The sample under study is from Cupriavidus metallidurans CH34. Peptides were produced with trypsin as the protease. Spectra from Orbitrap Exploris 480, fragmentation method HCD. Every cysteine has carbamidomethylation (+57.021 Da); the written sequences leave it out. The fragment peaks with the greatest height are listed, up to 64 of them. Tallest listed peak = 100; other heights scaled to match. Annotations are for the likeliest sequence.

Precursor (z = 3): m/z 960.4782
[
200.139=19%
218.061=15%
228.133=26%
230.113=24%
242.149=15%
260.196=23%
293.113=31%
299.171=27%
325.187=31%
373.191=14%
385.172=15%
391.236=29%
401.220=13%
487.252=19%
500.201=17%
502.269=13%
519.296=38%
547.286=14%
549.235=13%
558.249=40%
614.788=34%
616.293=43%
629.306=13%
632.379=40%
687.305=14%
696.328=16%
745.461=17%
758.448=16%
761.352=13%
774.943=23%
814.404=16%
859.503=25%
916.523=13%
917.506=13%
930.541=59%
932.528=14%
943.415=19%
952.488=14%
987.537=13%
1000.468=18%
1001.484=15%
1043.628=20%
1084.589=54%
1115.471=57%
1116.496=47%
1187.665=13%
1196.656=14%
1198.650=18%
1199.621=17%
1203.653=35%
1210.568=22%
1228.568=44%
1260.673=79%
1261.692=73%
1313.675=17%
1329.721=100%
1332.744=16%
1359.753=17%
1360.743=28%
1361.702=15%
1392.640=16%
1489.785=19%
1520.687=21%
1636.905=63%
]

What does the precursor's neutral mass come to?
Evaluating 3 × (m/z − 1.00728) gives 2878.413 Da.

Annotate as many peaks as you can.
260.196: y2 | 391.236: y3 | 519.296: y4 | 632.379: y5 | 745.461: y6 | 859.503: y7 | 930.541: y8 | 1043.628: y9 | 1203.653: y10 | 1260.673: y11 | 1359.753: y12 | 487.252: b5 | 616.293: b6 | 814.404: b8 | 1000.468: b10 | 1115.471: b11 | 558.249: b11^2+ | 1228.568: b12 | 614.788: b12^2+ | 696.328: b13^2+ | 1520.687: b14 | 502.269: y4-17 | 549.235: b11-18^2+ | 1210.568: b12-18 | 687.305: b13-18^2+ | 200.139: int. AK | 218.061: int. GC | 228.133: int. NI | 242.149: int. LQ | 293.113: int. YE | 299.171: int. IAN | 373.191: int. LQM | 385.172: int. PTAD | 500.201: int. PTADD

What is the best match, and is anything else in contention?
* TAAKDEPTADDLYEVGCIANILQMLK: confident, 99%

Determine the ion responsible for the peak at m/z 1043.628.
m/z 1043.628 is assigned as y9, that is, the last 9 residues (IANILQMLK), charge 1+.

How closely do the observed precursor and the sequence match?
A theoretical m/z of 960.4770 puts the error at +1.2 ppm.

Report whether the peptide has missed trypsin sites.
Yes, 1; the enzyme did not cut after K4.

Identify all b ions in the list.
b5, b6, b8, b10, b11, b12, b13 and b14.